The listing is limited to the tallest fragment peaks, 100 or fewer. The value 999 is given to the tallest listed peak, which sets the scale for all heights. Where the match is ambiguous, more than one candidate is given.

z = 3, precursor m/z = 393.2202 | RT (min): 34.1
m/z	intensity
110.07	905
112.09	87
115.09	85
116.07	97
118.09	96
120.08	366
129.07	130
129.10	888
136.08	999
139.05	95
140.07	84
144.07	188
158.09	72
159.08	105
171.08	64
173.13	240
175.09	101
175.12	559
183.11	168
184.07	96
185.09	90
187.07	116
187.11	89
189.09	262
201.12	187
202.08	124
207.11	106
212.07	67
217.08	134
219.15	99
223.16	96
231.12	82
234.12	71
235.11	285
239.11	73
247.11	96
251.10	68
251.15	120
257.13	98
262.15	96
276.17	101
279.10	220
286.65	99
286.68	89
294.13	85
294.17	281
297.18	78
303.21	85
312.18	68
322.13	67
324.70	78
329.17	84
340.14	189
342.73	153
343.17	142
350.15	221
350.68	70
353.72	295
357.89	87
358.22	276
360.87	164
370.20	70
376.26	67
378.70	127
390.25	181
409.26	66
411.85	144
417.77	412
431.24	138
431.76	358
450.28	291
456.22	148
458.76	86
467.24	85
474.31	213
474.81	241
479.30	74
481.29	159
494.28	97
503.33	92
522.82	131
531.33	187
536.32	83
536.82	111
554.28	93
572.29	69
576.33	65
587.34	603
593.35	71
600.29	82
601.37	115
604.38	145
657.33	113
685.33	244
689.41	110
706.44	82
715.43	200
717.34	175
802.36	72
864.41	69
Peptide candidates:
#1 DTVFKHFKR (0.99)
Elemental formula: C55H84N16O13
Calculated monoisotopic mass: 1176.6404 Da
Error: -1.4 ppm
Explained intensity: 28%
Cleavages seen: 7 of 8
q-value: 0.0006
Organism: Homo sapiens
Peak annotations:
m/z 175.12: y1
m/z 303.21: y2
m/z 450.28: y3
m/z 587.34: y4
m/z 294.17: y4++
m/z 715.43: y5
m/z 358.22: y5++
m/z 431.76: y6++
m/z 481.29: y7++
m/z 217.08: b2
m/z 158.09: y1-NH3
m/z 189.09: a2
m/z 110.07: immonium H
m/z 112.09: immonium R-NH3
m/z 120.08: immonium F

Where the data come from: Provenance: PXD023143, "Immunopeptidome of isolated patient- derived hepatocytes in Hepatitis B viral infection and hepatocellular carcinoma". Organism of origin: Homo sapiens. Conditions of this sample: extract: HLA-I bound peptides (immunoprecipitation). These are peptides measured without any protease digest. Mass spectrometer Orbitrap Fusion Lumos, fragmentation HCD.